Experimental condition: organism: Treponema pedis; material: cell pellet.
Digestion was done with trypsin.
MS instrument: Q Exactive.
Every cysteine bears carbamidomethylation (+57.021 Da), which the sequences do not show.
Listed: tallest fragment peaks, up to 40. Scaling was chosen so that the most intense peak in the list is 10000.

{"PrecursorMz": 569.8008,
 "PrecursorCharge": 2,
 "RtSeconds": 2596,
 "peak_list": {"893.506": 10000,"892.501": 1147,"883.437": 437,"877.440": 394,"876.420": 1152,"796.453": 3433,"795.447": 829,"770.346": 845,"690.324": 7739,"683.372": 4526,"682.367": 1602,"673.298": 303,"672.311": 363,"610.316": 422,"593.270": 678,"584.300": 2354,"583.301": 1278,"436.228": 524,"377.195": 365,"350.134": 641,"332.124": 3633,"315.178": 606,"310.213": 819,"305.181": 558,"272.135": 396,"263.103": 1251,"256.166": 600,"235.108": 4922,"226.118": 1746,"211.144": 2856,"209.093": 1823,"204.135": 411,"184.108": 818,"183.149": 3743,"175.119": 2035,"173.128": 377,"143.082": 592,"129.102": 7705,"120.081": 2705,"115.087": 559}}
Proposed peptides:
- AALLCSAFTGK - fairly confident
PTMs: only the fixed ones
Chemical formula: C50H83N13O15S
Calculated mass: 1137.5852 Da
Precursor mass error: +1.6 ppm
Cleavages seen: 6 of 10
From protein: Lipoprotein (TPE_1772, S6A499)
Location: 184-194
Order taken from the database: S6-F8, G10-K11
Peak assignments: 115.087 (a2) | 120.081 (F immonium) | 129.102 (y1-18) | 143.082 (b2) | 204.135 (y2) | 256.166 (b3) | 305.181 (y3) | 610.316 (y6) | 770.346 (y7) | 883.437 (y8)
Further peaks fit a co-eluting peptide: DFSVPSEMAR, 2+, precursor 569.76. Ions: 175.119 (y1) | 263.103 (b2) | 350.134 (b3) | 377.195 (y3) | 593.270 (y5) | 690.324 (y6) | 876.420 (y8)